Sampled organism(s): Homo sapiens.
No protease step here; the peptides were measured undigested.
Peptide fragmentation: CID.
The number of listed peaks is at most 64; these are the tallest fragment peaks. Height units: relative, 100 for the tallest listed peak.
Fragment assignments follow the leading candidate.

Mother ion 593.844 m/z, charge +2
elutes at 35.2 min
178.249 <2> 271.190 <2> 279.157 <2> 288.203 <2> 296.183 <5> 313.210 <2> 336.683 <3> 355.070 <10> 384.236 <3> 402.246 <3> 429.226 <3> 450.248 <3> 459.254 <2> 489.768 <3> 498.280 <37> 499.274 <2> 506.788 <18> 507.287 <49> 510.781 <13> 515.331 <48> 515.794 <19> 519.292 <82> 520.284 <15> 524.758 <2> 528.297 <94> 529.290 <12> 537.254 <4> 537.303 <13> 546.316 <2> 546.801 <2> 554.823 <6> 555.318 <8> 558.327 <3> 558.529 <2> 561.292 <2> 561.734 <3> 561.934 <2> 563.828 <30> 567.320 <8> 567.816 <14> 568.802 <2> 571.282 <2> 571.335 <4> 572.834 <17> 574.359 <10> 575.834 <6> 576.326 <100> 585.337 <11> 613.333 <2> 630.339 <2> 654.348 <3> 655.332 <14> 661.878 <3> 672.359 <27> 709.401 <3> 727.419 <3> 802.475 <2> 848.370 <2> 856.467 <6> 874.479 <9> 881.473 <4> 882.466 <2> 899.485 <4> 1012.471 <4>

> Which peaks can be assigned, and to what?
288.203,y2+
296.183,b2-NH3+
313.210,b2+
336.683,b5++
384.236,y3-H2O+
402.246,y3+
429.226,y7-NH3++
450.248,b7++
506.788,y8-H2O++
515.331,y4+
515.794,y8++
519.292,b8-H2O++
528.297,b8++
585.337,precursor-NH3++
613.333,y5-NH3+
654.348,b5-H2O+
655.332,b5-NH3+
672.359,b5+
709.401,y6-H2O+
856.467,y7-H2O+
874.479,y7+
881.473,b7-H2O+
882.466,b7-NH3+
899.485,b7+

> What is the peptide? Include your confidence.
  RRFPDLNRL | firm

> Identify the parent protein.
DNA mismatch repair protein Msh2 (MSH2, P43246), residues 382 to 390.

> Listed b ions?
b2, b5, b7 and b8.

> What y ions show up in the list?
y2, y3, y4, y7 and y8.